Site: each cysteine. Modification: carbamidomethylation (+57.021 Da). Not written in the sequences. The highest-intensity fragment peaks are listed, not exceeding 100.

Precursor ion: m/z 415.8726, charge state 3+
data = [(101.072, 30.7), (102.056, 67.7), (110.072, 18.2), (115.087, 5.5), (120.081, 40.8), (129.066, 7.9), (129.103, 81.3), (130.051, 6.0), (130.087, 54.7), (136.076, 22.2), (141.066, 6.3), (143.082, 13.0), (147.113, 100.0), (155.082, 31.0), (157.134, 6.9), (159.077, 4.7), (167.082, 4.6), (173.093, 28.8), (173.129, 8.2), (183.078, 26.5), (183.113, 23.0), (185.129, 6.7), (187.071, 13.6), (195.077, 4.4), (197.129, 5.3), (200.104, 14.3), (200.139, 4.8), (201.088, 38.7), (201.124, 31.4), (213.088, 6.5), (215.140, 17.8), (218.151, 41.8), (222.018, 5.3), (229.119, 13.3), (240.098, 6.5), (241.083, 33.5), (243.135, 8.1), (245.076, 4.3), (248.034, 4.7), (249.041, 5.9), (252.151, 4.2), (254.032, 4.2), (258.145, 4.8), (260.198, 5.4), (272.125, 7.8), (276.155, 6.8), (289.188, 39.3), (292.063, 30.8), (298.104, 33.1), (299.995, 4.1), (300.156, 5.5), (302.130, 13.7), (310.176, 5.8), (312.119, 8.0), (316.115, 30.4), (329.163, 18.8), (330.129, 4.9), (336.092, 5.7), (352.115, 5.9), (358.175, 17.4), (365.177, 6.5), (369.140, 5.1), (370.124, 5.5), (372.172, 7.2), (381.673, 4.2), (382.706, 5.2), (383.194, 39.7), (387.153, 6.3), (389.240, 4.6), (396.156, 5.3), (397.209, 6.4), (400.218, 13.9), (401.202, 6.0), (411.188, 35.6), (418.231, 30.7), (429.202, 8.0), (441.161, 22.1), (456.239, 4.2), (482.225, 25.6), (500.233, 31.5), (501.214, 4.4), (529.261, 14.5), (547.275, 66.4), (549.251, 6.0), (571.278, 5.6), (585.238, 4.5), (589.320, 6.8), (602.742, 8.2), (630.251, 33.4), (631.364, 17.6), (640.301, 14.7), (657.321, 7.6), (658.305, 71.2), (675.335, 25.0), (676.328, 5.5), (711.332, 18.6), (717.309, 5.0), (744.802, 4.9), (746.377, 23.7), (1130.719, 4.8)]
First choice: EADLAAQEEAAK (very high)
PTMs: none | Formula: C51H84N14O22 | Source protein: Large ribosomal subunit protein uL11m (MRPL11, Q9Y3B7) | Position in protein: 180-191
Assigned peaks: imm Q = 101.07, a1 = 102.06, int AA-CO = 115.09, y1-H2O = 129.10, y1-NH3 = 130.09, int AA = 143.08, y1 = 147.11, int LA-CO = 157.13, int AD-CO = 159.08, a2 = 173.09, b2-H2O = 183.08, int LA = 185.13, int AD = 187.07, int AQ = 200.10, y2-H2O = 200.14, b2 = 201.09, y2-NH3 = 201.12, y2 = 218.15, int DL = 229.12, int EAA = 272.13, y3 = 289.19, b3-H2O = 298.10, int ADL = 300.16, int EEA-H2O = 312.12, b3 = 316.12, y6-H2O^2+ = 329.16, int EEA = 330.13, y7-NH3^2+ = 365.18, int QEE-H2O = 369.14, int QEE = 387.15, y4-H2O = 400.22, y4-NH3 = 401.20, b4-H2O = 411.19, y4 = 418.23, b4 = 429.20, b5-H2O = 482.23, b5 = 500.23, y5-H2O = 529.26, y5 = 547.28, b6 = 571.28, y6-H2O = 657.32, y6-NH3 = 658.31, y6 = 675.34, y7 = 746.38

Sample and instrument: Species: Homo sapiens. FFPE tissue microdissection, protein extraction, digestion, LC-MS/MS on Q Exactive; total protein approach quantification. The sample: material: colorectal tissue, microdissected cells (FFPE); clinical group: adenoma. The proteins were cleaved with trypsin. Fragmentation was done with HCD.